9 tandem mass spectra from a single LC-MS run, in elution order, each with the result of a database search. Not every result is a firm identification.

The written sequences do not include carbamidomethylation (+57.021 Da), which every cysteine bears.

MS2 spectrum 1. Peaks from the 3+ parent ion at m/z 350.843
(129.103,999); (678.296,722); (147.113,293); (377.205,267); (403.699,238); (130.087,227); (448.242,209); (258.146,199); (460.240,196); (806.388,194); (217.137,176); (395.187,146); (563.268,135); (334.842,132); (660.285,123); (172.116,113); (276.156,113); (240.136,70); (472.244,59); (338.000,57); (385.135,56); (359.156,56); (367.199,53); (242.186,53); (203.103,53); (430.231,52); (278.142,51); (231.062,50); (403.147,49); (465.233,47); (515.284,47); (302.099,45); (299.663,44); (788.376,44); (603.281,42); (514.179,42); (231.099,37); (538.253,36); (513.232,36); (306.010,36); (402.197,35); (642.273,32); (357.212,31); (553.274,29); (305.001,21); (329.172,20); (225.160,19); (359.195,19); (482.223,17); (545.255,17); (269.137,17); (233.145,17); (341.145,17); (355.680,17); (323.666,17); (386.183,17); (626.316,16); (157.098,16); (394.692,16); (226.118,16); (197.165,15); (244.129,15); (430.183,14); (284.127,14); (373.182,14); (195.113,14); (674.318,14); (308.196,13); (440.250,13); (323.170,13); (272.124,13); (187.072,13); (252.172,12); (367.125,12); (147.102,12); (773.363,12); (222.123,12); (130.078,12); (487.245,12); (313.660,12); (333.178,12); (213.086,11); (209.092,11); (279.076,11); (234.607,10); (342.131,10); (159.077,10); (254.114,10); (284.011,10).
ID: MLKDDATEK
Probability: 99%
Alternative assignments: nothing close
Matched peaks:
147.113: y1
276.156: y2
377.205: y3
448.242: y4
563.268: y5
678.296: y6
806.388: y7
403.699: y7^2
460.240: y8^2
603.281: b5
674.318: b6
129.103: y1-H2O
130.087: y1-NH3
258.146: y2-H2O
359.195: y3-H2O
430.231: y4-H2O
545.255: y5-H2O
660.285: y6-H2O
788.376: y7-H2O
394.692: y7-H2O^2
395.187: y7-NH3^2
217.137: a2
159.077: int. DA-CO
187.072: int. DA
203.103: int. TE-CO
213.086: int. TE-H2O
231.062: int. DD
231.099: int. TE
242.186: int. LK
244.129: int. KD
302.099: int. DDA
357.212: int. LKD
359.156: int. KDD
403.147: int. DDAT
472.244: int. LKDD

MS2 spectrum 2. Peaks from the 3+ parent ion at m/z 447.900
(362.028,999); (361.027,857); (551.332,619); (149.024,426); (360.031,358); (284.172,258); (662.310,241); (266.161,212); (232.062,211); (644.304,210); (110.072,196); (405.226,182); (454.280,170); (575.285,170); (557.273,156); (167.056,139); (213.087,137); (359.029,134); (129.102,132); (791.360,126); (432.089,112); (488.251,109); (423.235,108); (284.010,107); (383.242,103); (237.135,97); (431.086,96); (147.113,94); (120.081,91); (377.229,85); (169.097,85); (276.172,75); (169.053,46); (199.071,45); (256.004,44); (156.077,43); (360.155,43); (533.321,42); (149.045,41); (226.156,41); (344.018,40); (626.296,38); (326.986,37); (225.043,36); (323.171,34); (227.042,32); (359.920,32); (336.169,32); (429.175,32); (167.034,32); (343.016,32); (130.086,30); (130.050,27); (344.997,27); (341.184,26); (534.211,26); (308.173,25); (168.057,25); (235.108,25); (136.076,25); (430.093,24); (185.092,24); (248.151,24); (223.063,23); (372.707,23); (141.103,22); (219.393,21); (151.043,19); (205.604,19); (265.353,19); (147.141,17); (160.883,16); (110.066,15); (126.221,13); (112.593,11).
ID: KPDFSSQ(deam)PAVHK
Probability: 99%
Alternative assignments: nothing close
Matched peaks:
147.113: y1
284.172: y2
383.242: y3
454.280: y4
551.332: y5
276.172: y5^2
226.156: b2
341.184: b3
488.251: b4
575.285: b5
662.310: b6
791.360: b7
129.102: y1-H2O
130.086: y1-NH3
266.161: y2-H2O
323.171: b3-H2O
557.273: b5-H2O
644.304: b6-H2O
308.173: int. AVH
360.155: int. PDF
405.226: int. PAVH
110.072: imm. H
120.081: imm. F

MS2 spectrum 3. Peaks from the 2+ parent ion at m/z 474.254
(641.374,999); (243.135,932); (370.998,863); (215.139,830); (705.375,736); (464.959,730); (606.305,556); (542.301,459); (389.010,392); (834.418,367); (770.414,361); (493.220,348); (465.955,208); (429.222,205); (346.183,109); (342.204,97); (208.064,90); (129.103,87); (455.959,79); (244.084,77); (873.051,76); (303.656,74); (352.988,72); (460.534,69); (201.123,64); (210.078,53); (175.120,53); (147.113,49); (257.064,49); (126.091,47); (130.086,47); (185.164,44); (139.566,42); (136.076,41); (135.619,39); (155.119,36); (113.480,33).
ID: IEVLM(ox)NGR
Probability: 99%
Alternative assignments: nothing close
Matched peaks:
175.120: y1
346.183: y3
493.220: y4
606.305: y5
303.656: y5^2
705.375: y6
834.418: y7
243.135: b2
342.204: b3
429.222: y4-CH4SO
641.374: y6-CH4SO
770.414: y7-CH4SO
215.139: a2

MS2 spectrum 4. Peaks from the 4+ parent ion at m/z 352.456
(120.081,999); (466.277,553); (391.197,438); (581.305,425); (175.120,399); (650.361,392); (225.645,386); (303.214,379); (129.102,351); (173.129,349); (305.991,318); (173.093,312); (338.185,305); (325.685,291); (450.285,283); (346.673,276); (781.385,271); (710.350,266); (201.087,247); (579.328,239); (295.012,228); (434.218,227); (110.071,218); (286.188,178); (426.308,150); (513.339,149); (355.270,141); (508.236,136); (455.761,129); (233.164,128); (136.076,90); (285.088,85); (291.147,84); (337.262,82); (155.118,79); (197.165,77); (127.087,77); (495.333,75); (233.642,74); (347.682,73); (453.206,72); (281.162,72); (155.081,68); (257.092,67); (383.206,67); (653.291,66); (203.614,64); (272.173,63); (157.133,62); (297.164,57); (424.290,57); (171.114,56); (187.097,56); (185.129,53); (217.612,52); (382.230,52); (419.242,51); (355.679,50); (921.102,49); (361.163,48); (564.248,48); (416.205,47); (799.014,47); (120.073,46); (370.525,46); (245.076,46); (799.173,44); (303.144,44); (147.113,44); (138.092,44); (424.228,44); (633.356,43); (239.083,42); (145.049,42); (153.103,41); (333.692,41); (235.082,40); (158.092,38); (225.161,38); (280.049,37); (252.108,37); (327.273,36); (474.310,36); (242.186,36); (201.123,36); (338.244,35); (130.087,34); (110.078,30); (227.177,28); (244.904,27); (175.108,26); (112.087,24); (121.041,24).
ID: KLLASIAEDYRK
Probability: 99%
Alternative assignments: nothing close
Matched peaks:
147.113: y1
303.214: y2
466.277: y3
233.642: y3^2
581.305: y4
710.350: y5
355.679: y5^2
781.385: y6
391.197: y6^2
242.186: b2
355.270: b3
426.308: b4
513.339: b5
129.102: y1-H2O
130.087: y1-NH3
286.188: y2-NH3
346.673: y5-H2O^2
225.161: b2-NH3
337.262: b3-H2O
338.244: b3-NH3
495.333: b5-H2O
327.273: a3
112.087: imm. R-NH3
136.076: imm. Y

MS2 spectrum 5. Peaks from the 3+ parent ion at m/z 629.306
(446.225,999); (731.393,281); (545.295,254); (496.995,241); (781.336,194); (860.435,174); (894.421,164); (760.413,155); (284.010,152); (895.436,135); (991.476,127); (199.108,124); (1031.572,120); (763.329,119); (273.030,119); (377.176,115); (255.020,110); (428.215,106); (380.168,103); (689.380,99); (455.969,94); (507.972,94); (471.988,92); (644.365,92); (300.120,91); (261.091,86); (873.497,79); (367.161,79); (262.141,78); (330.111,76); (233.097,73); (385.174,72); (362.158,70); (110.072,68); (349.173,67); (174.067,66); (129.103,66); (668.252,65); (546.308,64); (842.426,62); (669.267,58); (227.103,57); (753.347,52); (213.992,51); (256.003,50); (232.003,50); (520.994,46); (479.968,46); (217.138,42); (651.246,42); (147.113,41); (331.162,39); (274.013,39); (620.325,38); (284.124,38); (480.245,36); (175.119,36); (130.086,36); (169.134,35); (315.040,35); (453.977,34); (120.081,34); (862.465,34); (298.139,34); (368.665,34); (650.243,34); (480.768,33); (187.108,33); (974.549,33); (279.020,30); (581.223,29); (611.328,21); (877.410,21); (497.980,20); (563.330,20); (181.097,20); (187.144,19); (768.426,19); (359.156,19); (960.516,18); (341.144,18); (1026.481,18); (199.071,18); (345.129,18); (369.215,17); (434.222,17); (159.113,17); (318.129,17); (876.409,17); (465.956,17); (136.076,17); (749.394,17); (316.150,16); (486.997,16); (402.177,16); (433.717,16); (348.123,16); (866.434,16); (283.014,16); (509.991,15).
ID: NQHW(ox)SLIMESVVPSDK
Probability: 80%
Alternative assignments: NQHWSLIM(ox)ESVVPSDK, probability 10%
Positional isomers that this scan does not fully resolve.
Matched peaks for the leading candidate:
147.113: y1
262.141: y2
349.173: y3
446.225: y4
545.295: y5
644.365: y6
731.393: y7
860.435: y8
991.476: y9
380.168: b3
669.267: b5
895.436: b7
1026.481: b8
129.103: y1-H2O
130.086: y1-NH3
331.162: y3-H2O
428.215: y4-H2O
842.426: y8-H2O
362.158: b3-H2O
298.139: int. ESV-H2O
300.120: int. PSD
316.150: int. ESV
330.111: int. MES-H2O
348.123: int. MES
110.072: imm. H

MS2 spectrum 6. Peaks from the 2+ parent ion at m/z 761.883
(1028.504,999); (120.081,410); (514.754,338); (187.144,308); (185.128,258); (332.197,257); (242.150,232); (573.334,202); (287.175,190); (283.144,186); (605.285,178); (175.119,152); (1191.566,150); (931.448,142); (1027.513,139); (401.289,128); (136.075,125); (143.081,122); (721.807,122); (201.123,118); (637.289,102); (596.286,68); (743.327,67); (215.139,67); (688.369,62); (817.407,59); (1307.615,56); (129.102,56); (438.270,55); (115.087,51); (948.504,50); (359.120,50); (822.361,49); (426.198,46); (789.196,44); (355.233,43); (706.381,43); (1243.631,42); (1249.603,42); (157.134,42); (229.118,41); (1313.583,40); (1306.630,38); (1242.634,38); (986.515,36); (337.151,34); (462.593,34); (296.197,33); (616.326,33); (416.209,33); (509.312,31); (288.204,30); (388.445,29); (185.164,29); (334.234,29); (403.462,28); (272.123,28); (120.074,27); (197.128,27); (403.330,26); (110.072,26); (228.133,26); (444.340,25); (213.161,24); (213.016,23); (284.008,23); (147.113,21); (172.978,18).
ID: LAFYPNQ(deam)DGDILR
Probability: 95%
Alternative assignments: nothing close
Matched peaks:
175.119: y1
288.204: y2
401.289: y3
573.334: y5
688.369: y6
817.407: y7
931.448: y8
1028.504: y9
514.754: y9^2
1191.566: y10
596.286: y10^2
185.128: b2
332.197: b3
157.134: a2
201.123: int. DI-CO
229.118: int. DI
359.120: int. NQ(deam)D
120.081: imm. F
136.075: imm. Y

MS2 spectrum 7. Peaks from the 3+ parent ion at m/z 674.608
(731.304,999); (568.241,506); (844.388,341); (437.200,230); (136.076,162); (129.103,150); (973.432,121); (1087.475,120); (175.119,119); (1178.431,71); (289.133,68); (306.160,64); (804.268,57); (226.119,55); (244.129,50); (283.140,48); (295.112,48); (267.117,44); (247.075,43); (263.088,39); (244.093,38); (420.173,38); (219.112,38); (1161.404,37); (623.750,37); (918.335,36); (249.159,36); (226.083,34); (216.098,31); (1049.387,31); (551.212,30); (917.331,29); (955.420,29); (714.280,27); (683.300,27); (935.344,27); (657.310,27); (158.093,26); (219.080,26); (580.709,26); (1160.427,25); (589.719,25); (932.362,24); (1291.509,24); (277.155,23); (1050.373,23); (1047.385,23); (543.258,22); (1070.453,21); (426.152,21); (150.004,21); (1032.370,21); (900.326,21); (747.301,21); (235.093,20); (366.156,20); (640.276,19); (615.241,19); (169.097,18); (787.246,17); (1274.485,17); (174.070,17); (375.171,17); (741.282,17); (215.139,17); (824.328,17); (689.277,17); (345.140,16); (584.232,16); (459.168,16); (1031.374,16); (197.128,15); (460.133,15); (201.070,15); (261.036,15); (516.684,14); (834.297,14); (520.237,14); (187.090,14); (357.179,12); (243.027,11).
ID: MDKPSN(deam)CTNELYMMMR
Probability: 90%
Alternative assignments: nothing close
Matched peaks:
175.119: y1
306.160: y2
437.200: y3
568.241: y4
731.304: y5
366.156: y5^2
844.388: y6
973.432: y7
1087.475: y8
824.328: y13^2
247.075: b2
375.171: b3
158.093: y1-NH3
289.133: y2-NH3
420.173: y3-NH3
551.212: y4-NH3
714.280: y5-NH3
955.420: y7-H2O
1070.453: y8-NH3
918.335: b8-NH3
1032.370: b9-NH3
1160.427: b10-H2O
219.080: a2
216.098: int. TN
226.083: int. NE-H2O
235.093: int. MM-CO
244.093: int. NE
244.129: int. DK
249.159: int. LY-CO
263.088: int. MM
267.117: int. YM-CO
277.155: int. LY
295.112: int. YM
345.140: int. TNE
357.179: int. NEL
426.152: int. YMM
520.237: int. NELY
136.076: imm. Y

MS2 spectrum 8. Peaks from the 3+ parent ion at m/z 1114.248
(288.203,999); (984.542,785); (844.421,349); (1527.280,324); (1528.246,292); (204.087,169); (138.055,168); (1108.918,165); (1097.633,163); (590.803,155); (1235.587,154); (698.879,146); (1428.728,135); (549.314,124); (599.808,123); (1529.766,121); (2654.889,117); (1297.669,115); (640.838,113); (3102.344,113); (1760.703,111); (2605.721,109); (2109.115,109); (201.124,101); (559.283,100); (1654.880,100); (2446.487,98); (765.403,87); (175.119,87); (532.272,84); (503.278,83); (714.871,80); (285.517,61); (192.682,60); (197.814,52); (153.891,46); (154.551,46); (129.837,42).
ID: EVSSRPSTPGLSVVSGISATSEDIPNKIEDLR
Probability: 90%
Alternative assignments: nothing close
Matched peaks:
175.119: y1
288.203: y2
532.272: y4
984.542: y8
1097.633: y9
549.314: y9^2
1428.728: y12
714.871: y12^2
1529.766: y13
765.403: y13^2
559.283: b5
844.421: b8
599.808: b12^2
1297.669: b13
698.879: b14^2
1527.280: b30^2
590.803: b12-H2O^2
640.838: b13-NH3^2
201.124: a2

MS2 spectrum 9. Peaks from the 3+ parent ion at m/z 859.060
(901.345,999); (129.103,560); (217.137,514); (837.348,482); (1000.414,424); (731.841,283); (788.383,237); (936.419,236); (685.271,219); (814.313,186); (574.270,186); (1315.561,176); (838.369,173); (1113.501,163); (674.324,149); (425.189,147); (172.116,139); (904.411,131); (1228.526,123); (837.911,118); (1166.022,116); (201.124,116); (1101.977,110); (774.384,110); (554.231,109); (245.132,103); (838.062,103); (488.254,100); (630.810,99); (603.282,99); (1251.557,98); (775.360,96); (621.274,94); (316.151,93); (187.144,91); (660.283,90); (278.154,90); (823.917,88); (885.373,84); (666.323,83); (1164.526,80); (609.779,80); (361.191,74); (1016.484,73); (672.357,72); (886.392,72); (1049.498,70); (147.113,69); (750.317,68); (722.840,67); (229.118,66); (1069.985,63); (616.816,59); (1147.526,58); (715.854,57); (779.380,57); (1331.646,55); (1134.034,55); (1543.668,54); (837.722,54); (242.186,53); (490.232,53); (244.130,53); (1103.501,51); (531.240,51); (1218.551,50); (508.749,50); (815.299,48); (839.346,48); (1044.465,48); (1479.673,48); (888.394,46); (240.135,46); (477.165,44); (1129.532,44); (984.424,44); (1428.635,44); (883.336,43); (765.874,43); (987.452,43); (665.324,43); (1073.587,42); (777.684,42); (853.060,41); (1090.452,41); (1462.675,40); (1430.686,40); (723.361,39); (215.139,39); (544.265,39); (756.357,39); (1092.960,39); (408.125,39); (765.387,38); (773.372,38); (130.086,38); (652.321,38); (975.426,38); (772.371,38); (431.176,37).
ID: MLKDDATEKDLSDLVSEMEM(ox)MK
Probability: 90%
Alternative assignments: MLKDDATEKDLSDLVSEMEMM(ox)K, probability 10%
Positional isomers that this scan does not fully resolve.
Matched peaks for the leading candidate:
147.113: y1
278.154: y2
425.189: y3
554.231: y4
685.271: y5
814.313: y6
901.345: y7
1000.414: y8
1113.501: y9
1228.526: y10
1315.561: y11
1428.635: y12
1543.668: y13
1044.465: y18^2
1101.977: y19^2
1166.022: y20^2
777.684: y20^3
245.132: b2
488.254: b4
603.282: b5
674.324: b6
775.360: b7
904.411: b8
1147.526: b10
574.270: b10^2
630.810: b11^2
1462.675: b13
731.841: b13^2
788.383: b14^2
837.911: b15^2
129.103: y1-H2O
130.086: y1-NH3
361.191: y3-CH4SO
490.232: y4-CH4SO
621.274: y5-CH4SO
750.317: y6-CH4SO
837.348: y7-CH4SO
883.336: y7-H2O
936.419: y8-CH4SO
1049.498: y9-CH4SO
1164.526: y10-CH4SO
1251.557: y11-CH4SO
1479.673: y13-CH4SO
1069.985: y19-CH4SO^2
886.392: b8-H2O
665.324: b12-H2O^2
722.840: b13-H2O^2
779.380: b14-H2O^2
217.137: a2
837.722: parent-CH4SO^3
853.060: parent-H2O^3
201.124: int. LS
229.118: int. DL
242.186: int. LK
244.130: int. KD
316.151: int. DLS
408.125: int. MEM(ox)
431.176: int. DLSD
477.165: int. SEME
838.062: parent-CH4SO^3+i

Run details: The sample comes from Homo sapiens. Digestion: trypsin. Method used for fragmentation: HCD.